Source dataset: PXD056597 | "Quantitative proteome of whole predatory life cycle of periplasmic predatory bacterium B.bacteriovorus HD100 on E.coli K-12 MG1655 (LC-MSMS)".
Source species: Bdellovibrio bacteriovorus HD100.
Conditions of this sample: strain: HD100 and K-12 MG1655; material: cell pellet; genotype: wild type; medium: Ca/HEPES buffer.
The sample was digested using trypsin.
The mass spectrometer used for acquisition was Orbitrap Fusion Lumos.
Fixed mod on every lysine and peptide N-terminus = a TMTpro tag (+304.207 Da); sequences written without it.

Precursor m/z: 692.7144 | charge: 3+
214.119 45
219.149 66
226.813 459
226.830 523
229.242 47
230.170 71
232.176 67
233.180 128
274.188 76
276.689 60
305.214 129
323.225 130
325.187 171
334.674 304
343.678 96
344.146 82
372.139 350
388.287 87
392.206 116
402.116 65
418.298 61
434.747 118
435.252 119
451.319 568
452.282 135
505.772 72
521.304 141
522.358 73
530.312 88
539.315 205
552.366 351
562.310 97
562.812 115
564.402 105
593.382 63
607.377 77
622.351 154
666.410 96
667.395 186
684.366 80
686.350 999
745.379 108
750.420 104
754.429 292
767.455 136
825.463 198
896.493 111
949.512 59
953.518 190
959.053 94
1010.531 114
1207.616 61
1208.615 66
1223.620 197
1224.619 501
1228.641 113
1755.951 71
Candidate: FSM[+15.9949]PLNIGAASDTK, confident
Chemical formula: C79[13C]14H152N18[15N]4O28S | Error: -0.2 ppm | Backbone bonds with an ion: 11 of 13 | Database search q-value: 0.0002 | Measured neutral mass: 2075.121 Da | Order taken from the database: P4-L5, G8-A9
Explained peaks:
ion	m/z
y2^2	276.689
tag ion	305.214
int PLN	325.187
y1	451.319
b1	452.282
b2-H2O	521.304
b2	539.315
y2	552.366
b3-CH4SO	622.351
y3	667.395
b3	686.350
y4	754.429
y5	825.463
b5	896.493
y7	953.518
b6	1010.531